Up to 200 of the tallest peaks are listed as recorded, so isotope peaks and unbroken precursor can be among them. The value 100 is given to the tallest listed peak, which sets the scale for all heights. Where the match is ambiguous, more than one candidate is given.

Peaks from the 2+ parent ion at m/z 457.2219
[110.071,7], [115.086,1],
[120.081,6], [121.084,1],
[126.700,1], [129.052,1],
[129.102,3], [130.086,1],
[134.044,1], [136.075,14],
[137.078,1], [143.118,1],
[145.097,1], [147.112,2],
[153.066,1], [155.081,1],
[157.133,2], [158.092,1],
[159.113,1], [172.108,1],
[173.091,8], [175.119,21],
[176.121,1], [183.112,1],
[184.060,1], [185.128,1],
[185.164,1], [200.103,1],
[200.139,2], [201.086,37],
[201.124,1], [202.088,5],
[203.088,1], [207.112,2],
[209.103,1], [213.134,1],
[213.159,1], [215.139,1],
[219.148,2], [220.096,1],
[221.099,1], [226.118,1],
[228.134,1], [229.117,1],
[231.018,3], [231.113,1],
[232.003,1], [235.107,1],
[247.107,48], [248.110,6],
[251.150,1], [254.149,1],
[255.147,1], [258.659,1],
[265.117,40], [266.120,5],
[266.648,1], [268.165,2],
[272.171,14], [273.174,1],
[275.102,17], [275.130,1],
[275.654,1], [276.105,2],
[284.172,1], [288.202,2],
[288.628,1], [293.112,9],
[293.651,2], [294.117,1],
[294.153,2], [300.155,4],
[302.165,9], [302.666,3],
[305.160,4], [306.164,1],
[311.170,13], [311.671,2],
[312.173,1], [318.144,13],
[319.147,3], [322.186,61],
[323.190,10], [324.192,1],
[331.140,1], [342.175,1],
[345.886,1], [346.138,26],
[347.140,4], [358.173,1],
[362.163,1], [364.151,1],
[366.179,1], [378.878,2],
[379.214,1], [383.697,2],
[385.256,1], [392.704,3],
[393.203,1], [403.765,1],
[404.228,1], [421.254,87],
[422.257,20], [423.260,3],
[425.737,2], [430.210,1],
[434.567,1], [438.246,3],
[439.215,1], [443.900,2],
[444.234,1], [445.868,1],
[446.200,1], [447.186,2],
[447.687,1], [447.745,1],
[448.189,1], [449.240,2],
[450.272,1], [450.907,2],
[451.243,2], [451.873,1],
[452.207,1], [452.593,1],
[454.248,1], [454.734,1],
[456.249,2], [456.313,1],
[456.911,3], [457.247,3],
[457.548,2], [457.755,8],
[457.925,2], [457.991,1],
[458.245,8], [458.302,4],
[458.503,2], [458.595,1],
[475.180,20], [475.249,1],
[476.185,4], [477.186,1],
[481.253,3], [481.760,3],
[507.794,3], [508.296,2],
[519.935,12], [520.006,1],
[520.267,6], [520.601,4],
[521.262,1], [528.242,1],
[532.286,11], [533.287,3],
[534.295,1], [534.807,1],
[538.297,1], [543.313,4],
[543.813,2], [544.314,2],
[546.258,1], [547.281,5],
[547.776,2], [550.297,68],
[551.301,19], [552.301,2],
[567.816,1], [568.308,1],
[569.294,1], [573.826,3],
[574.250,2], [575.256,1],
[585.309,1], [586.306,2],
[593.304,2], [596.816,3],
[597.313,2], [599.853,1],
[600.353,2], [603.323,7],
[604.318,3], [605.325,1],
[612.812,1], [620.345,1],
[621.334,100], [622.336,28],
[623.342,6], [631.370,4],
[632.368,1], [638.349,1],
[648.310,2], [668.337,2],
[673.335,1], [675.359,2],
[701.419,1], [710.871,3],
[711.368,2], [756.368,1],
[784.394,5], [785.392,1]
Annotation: 175.119 -> y1 +R, 322.186 -> y2 +F, 421.254 -> y3 +V, 550.297 -> y4 +Q[Deamidated], 275.654 -> y4^2+, 621.334 -> y5 +A, 311.170 -> y5^2+, 784.394 -> y6 +Y, 392.704 -> y6^2+, 293.112 -> b2 +EY, 364.151 -> b3 +A, 158.092 -> y1-NH3, 305.160 -> y2-NH3, 404.228 -> y3-NH3, 532.286 -> y4-H2O, 275.102 -> b2-H2O, 346.138 -> b3-H2O, 475.180 -> b4-H2O, 574.250 -> b5-H2O, 265.117 -> a2, 173.091 -> int AQ[Deamidated]-CO, 201.086 -> int AQ[Deamidated], 201.124 -> int Q[Deamidated]V-CO, 207.112 -> int YA-CO, 229.117 -> int Q[Deamidated]V, 235.107 -> int YA, 300.155 -> int AQ[Deamidated]V, 120.081 -> imm. F, 136.075 -> imm. Y, 121.084 -> imm. F 13C, 137.078 -> imm. Y 13C, 176.121 -> y1 13C, 202.088 -> int AQ[Deamidated] 13C, 266.120 -> a2 13C, 276.105 -> b2-H2O 13C, 294.117 -> b2 13C, 306.164 -> y2-NH3 13C, 311.671 -> y5^2+ 13C, 312.173 -> y5^2+ 13C2, 323.190 -> y2 13C, 324.192 -> y2 13C2, 347.140 -> b3-H2O 13C, 393.203 -> y6^2+ 13C, 422.257 -> y3 13C, 423.260 -> y3 13C2, 476.185 -> b4-H2O 13C, 477.186 -> b4-H2O 13C2, 533.287 -> y4-H2O 13C, 534.295 -> y4-H2O 13C2, 551.301 -> y4 13C, 552.301 -> y4 13C2, 575.256 -> b5-H2O 13C, 622.336 -> y5 13C, 623.342 -> y5 13C2, 785.392 -> y6 13C
ID: EYAQ[Deamidated]VFR
Match confidence: almost certain
Other candidates: none in contention
PTMs: deamidation on Q4
Mass error: -5.3 ppm

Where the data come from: This one is from Homo sapiens. Protease for the digest: trypsin. The technique used to fragment the peptides was HCD.